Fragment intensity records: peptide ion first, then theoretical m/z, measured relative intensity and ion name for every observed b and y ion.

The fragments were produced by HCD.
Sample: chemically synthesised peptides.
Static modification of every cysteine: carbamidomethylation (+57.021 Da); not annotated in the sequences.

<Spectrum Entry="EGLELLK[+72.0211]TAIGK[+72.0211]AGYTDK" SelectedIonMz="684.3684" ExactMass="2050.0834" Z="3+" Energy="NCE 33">
<data>
<Peak x="147.113" rel="8" assignment="y1"/>
<Peak x="187.071" rel="7" assignment="b2"/>
<Peak x="262.140" rel="10" assignment="y2"/>
<Peak x="300.155" rel="11" assignment="b3"/>
<Peak x="363.187" rel="19" assignment="y3"/>
<Peak x="427.716" rel="4" assignment="y7++"/>
<Peak x="428.245" rel="2" assignment="b7++"/>
<Peak x="429.198" rel="8" assignment="b4"/>
<Peak x="456.227" rel="2" assignment="y8++"/>
<Peak x="512.769" rel="3" assignment="y9++"/>
<Peak x="514.287" rel="5" assignment="b9++"/>
<Peak x="526.251" rel="12" assignment="y4"/>
<Peak x="542.282" rel="11" assignment="b5"/>
<Peak x="583.272" rel="41" assignment="y5"/>
<Peak x="654.309" rel="57" assignment="y6"/>
<Peak x="655.366" rel="13" assignment="b6"/>
<Peak x="854.425" rel="16" assignment="y7"/>
<Peak x="855.482" rel="4" assignment="b7"/>
<Peak x="876.475" rel="71" assignment="y15++"/>
<Peak x="911.447" rel="100" assignment="y8"/>
<Peak x="956.530" rel="4" assignment="b8"/>
<Peak x="1024.531" rel="42" assignment="y9"/>
<Peak x="1027.567" rel="4" assignment="b9"/>
<Peak x="1095.568" rel="15" assignment="y10"/>
<Peak x="1196.616" rel="14" assignment="y11"/>
<Peak x="1396.732" rel="2" assignment="y12"/>
</data>
</Spectrum>

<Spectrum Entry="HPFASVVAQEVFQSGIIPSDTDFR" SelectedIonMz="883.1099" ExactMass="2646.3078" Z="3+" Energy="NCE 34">
<data>
<Peak x="175.119" rel="25" assignment="y1"/>
<Peak x="235.119" rel="14" assignment="b2"/>
<Peak x="322.187" rel="54" assignment="y2"/>
<Peak x="369.700" rel="6" assignment="b7++"/>
<Peak x="405.219" rel="7" assignment="b8++"/>
<Peak x="419.190" rel="6" assignment="y7++"/>
<Peak x="469.248" rel="6" assignment="b9++"/>
<Peak x="533.769" rel="25" assignment="b10++"/>
<Peak x="538.262" rel="15" assignment="y4"/>
<Peak x="583.304" rel="3" assignment="b11++"/>
<Peak x="639.325" rel="14" assignment="b6"/>
<Peak x="738.393" rel="30" assignment="b7"/>
<Peak x="740.321" rel="5" assignment="y6"/>
<Peak x="809.430" rel="15" assignment="b8"/>
<Peak x="837.374" rel="100" assignment="y7"/>
<Peak x="937.489" rel="13" assignment="b9"/>
<Peak x="950.458" rel="34" assignment="y8"/>
<Peak x="1063.542" rel="15" assignment="y9"/>
<Peak x="1066.532" rel="33" assignment="b10"/>
<Peak x="1120.563" rel="32" assignment="y10"/>
<Peak x="1165.600" rel="24" assignment="b11"/>
<Peak x="1207.595" rel="26" assignment="y11"/>
<Peak x="1312.668" rel="10" assignment="b12"/>
<Peak x="1335.654" rel="10" assignment="y12"/>
<Peak x="1482.722" rel="8" assignment="y13"/>
</data>
</Spectrum>

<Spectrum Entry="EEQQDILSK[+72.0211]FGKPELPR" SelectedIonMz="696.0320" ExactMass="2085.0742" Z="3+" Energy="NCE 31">
<data>
<Peak x="175.119" rel="100" assignment="y1"/>
<Peak x="259.092" rel="15" assignment="b2"/>
<Peak x="272.172" rel="10" assignment="y2"/>
<Peak x="306.179" rel="7" assignment="y5++"/>
<Peak x="387.151" rel="5" assignment="b3"/>
<Peak x="398.737" rel="5" assignment="y7++"/>
<Peak x="472.272" rel="18" assignment="y8++"/>
<Peak x="611.351" rel="91" assignment="y5"/>
<Peak x="615.846" rel="42" assignment="y10++"/>
<Peak x="630.237" rel="2" assignment="b5"/>
<Peak x="672.388" rel="60" assignment="y11++"/>
<Peak x="674.325" rel="1" assignment="b11++"/>
<Peak x="728.930" rel="17" assignment="y12++"/>
<Peak x="739.446" rel="8" assignment="y6"/>
<Peak x="786.443" rel="18" assignment="y13++"/>
<Peak x="796.468" rel="21" assignment="y7"/>
<Peak x="851.420" rel="49" assignment="b14++"/>
<Peak x="856.405" rel="1" assignment="b7"/>
<Peak x="914.502" rel="5" assignment="y15++"/>
<Peak x="943.536" rel="27" assignment="y8"/>
<Peak x="956.489" rel="2" assignment="b16++"/>
<Peak x="1230.684" rel="10" assignment="y10"/>
<Peak x="1343.768" rel="3" assignment="y11"/>
</data>
</Spectrum>

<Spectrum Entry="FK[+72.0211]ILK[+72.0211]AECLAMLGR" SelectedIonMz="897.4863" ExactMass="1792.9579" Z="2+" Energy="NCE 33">
<data>
<Peak x="175.119" rel="100" assignment="y1"/>
<Peak x="232.140" rel="13" assignment="y2"/>
<Peak x="345.224" rel="10" assignment="y3"/>
<Peak x="348.192" rel="95" assignment="b2"/>
<Peak x="461.276" rel="48" assignment="b3"/>
<Peak x="476.265" rel="12" assignment="y4"/>
<Peak x="547.302" rel="12" assignment="y5"/>
</data>
</Spectrum>

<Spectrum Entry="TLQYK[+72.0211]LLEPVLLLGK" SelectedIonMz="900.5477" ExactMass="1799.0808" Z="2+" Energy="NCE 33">
<data>
<Peak x="147.113" rel="8" assignment="y1"/>
<Peak x="204.134" rel="39" assignment="y2"/>
<Peak x="215.139" rel="40" assignment="b2"/>
<Peak x="317.218" rel="41" assignment="y3"/>
<Peak x="343.198" rel="57" assignment="b3"/>
<Peak x="430.302" rel="36" assignment="y4"/>
<Peak x="506.261" rel="17" assignment="b4"/>
<Peak x="543.386" rel="29" assignment="y5"/>
<Peak x="579.824" rel="1" assignment="b9++"/>
<Peak x="642.455" rel="3" assignment="y6"/>
<Peak x="706.377" rel="12" assignment="b5"/>
<Peak x="739.508" rel="100" assignment="y7"/>
<Peak x="819.461" rel="9" assignment="b6"/>
<Peak x="868.550" rel="46" assignment="y8"/>
<Peak x="932.545" rel="4" assignment="b7"/>
<Peak x="981.634" rel="65" assignment="y9"/>
<Peak x="1061.588" rel="4" assignment="b8"/>
<Peak x="1094.718" rel="68" assignment="y10"/>
<Peak x="1158.641" rel="1" assignment="b9"/>
<Peak x="1257.709" rel="1" assignment="b10"/>
<Peak x="1294.834" rel="31" assignment="y11"/>
<Peak x="1457.898" rel="24" assignment="y12"/>
<Peak x="1585.956" rel="2" assignment="y13"/>
</data>
</Spectrum>

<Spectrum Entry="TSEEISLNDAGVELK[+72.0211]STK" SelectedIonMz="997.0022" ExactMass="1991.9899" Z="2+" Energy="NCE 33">
<data>
<Peak x="147.113" rel="26" assignment="y1"/>
<Peak x="189.087" rel="29" assignment="b2"/>
<Peak x="248.160" rel="12" assignment="y2"/>
<Peak x="318.130" rel="28" assignment="b3"/>
<Peak x="335.193" rel="41" assignment="y3"/>
<Peak x="447.172" rel="100" assignment="b4"/>
<Peak x="535.309" rel="62" assignment="y4"/>
<Peak x="648.393" rel="42" assignment="y5"/>
<Peak x="777.435" rel="58" assignment="y6"/>
<Peak x="933.525" rel="66" assignment="y8"/>
<Peak x="1004.562" rel="53" assignment="y9"/>
<Peak x="1119.589" rel="41" assignment="y10"/>
<Peak x="1233.632" rel="96" assignment="y11"/>
<Peak x="1346.716" rel="33" assignment="y12"/>
<Peak x="1433.748" rel="91" assignment="y13"/>
<Peak x="1546.832" rel="16" assignment="y14"/>
</data>
</Spectrum>

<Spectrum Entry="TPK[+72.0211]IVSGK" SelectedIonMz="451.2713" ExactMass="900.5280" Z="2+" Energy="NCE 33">
<data>
<Peak x="147.113" rel="13" assignment="y1"/>
<Peak x="199.108" rel="5" assignment="b2"/>
<Peak x="204.134" rel="13" assignment="y2"/>
<Peak x="291.166" rel="29" assignment="y3"/>
<Peak x="352.221" rel="2" assignment="y6++"/>
<Peak x="390.235" rel="21" assignment="y4"/>
<Peak x="399.224" rel="9" assignment="b3"/>
<Peak x="400.747" rel="100" assignment="y7++"/>
<Peak x="503.319" rel="25" assignment="y5"/>
<Peak x="512.308" rel="6" assignment="b4"/>
<Peak x="611.376" rel="2" assignment="b5"/>
<Peak x="698.408" rel="1" assignment="b6"/>
<Peak x="703.435" rel="28" assignment="y6"/>
<Peak x="755.430" rel="1" assignment="b7"/>
<Peak x="800.488" rel="16" assignment="y7"/>
</data>
</Spectrum>

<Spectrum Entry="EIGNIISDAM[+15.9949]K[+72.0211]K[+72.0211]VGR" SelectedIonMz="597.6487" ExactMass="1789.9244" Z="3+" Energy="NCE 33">
<data>
<Peak x="175.119" rel="49" assignment="y1"/>
<Peak x="232.140" rel="100" assignment="y2"/>
<Peak x="243.134" rel="17" assignment="b2"/>
<Peak x="266.166" rel="4" assignment="y4++"/>
<Peak x="300.155" rel="7" assignment="b3"/>
<Peak x="331.209" rel="83" assignment="y3"/>
<Peak x="366.224" rel="6" assignment="y5++"/>
<Peak x="414.198" rel="16" assignment="b4"/>
<Peak x="439.742" rel="16" assignment="y6++"/>
<Peak x="475.260" rel="9" assignment="y7++"/>
<Peak x="527.282" rel="23" assignment="b5"/>
<Peak x="531.325" rel="73" assignment="y4"/>
<Peak x="532.774" rel="3" assignment="y8++"/>
<Peak x="576.290" rel="16" assignment="y9++"/>
<Peak x="632.832" rel="6" assignment="y10++"/>
<Peak x="640.366" rel="5" assignment="b6"/>
<Peak x="731.441" rel="82" assignment="y5"/>
<Peak x="842.425" rel="4" assignment="b8"/>
<Peak x="878.476" rel="22" assignment="y6"/>
<Peak x="913.463" rel="5" assignment="b9"/>
<Peak x="949.514" rel="17" assignment="y7"/>
<Peak x="1064.541" rel="22" assignment="y8"/>
<Peak x="1151.573" rel="54" assignment="y9"/>
<Peak x="1264.657" rel="6" assignment="y10"/>
</data>
</Spectrum>